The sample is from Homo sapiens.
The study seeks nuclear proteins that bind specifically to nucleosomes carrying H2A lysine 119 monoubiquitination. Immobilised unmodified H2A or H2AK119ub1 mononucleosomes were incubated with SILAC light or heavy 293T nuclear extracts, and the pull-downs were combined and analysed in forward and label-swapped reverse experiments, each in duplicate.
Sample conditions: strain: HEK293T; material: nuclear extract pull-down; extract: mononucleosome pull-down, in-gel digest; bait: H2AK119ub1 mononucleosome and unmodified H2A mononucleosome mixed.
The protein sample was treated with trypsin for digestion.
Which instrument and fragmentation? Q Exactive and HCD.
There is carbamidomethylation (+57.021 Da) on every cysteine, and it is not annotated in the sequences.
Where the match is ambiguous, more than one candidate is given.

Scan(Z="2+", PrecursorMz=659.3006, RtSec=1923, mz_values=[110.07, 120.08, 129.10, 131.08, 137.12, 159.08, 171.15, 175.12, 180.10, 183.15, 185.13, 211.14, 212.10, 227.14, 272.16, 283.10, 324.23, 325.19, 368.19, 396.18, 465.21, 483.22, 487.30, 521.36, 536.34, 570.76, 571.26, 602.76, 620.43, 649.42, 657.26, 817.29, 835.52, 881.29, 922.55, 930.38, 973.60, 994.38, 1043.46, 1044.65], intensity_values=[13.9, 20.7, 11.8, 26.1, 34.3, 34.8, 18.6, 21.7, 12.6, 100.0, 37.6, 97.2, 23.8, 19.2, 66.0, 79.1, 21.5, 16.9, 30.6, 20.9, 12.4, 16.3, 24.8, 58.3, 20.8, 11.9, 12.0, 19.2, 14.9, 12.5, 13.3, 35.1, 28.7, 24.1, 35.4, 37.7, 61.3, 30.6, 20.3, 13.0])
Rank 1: IPIICM(ox)CNDR(+10)
Match confidence: confident
Next best: -
Mods: oxidation on M6 and a heavy SILAC label on R10; Formula: C46[13C]6H90N12[15N]4O17S3; Precursor error: -3.7 ppm; Backbone bonds with an ion: 5 of 9; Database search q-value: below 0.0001; From protein: Replication factor C subunit 1 (RFC1, P35251); Location: 746-755; Species: Homo sapiens; Stretches of unproven order: C5-D9
Interpreted peaks:
m/z 183.15: a2+
m/z 185.13: y1+
m/z 211.14: b2+
m/z 324.23: b3+
m/z 396.18: y3-H2O+
m/z 570.76: y9-CH4SO++
m/z 571.26: y9-CH4SO++ 13C
m/z 602.76: y9++
m/z 657.26: y5-CH4SO+
m/z 817.29: y6-CH4SO+
m/z 881.29: y6+
m/z 930.38: y7-CH4SO+
m/z 994.38: y7+
m/z 1043.46: y8-CH4SO+